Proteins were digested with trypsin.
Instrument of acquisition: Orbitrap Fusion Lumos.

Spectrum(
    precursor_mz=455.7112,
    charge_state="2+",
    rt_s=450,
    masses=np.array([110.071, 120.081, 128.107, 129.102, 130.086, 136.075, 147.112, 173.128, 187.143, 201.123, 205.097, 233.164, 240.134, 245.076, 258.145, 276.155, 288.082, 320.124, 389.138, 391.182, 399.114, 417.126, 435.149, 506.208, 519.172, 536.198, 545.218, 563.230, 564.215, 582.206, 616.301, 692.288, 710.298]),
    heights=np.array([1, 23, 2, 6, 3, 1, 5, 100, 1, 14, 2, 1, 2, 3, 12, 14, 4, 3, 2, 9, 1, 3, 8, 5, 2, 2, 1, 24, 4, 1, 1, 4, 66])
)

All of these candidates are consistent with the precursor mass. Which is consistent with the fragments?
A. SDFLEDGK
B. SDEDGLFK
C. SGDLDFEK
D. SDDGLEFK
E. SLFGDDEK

E = SLFGDDEK.

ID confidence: 99%
Annotation: Imm-F 120.081; y1-H2O 129.102; y1-NH3 130.086; y1 147.112; a2 173.128; b2 201.123; internal FG 205.097; internal DE 245.076; y2-H2O 258.145; y2 276.155; internal GDD 288.082; internal FGD 320.124; y3 391.182; internal GDDE 417.126; internal FGDD 435.149; y4 506.208; y5-H2O 545.218; y5 563.230; y6-H2O 692.288; y6 710.298